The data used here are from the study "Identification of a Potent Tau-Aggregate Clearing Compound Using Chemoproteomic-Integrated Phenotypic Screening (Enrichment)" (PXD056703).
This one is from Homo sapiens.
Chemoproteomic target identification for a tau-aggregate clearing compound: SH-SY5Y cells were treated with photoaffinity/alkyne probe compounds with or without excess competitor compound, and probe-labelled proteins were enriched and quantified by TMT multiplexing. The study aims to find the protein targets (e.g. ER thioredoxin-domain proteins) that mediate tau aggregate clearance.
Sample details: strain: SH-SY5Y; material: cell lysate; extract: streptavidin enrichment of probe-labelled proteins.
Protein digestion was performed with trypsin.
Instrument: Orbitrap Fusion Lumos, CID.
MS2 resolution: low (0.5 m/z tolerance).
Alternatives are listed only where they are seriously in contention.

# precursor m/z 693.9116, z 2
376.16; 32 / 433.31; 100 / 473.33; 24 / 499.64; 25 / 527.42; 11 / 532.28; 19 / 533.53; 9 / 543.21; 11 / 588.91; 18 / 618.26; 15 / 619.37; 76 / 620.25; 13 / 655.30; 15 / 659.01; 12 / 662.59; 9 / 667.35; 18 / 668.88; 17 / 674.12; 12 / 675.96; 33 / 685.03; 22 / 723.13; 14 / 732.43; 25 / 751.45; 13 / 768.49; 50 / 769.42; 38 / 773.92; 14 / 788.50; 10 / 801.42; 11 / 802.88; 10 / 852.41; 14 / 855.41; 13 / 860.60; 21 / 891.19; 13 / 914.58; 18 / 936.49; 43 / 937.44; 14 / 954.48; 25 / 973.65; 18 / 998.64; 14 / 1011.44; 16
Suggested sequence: NGEILQISVGK[TMT6plex]
Match confidence: 99%
Mass error: +0.4 ppm | Protein: Thioredoxin-related transmembrane protein 4 (TMX4, Q9H1E5) | Location: 80-90 | Taxon: Homo sapiens | Order taken from the database: N1-I4
Explained peaks:
376.16 y1 +K[TMT6plex]
433.31 y2 +G
532.28 y3 +V
619.37 y4 +S
732.43 y5 +I
860.60 y6 +Q
973.65 y7 +L
655.30 b6
768.49 b7 +I
855.41 b8 +S
954.48 b9 +V
1011.44 b10 +G
751.45 b7-NH3
936.49 b9-H2O
685.03 p-H2O^2+
620.25 y4 13C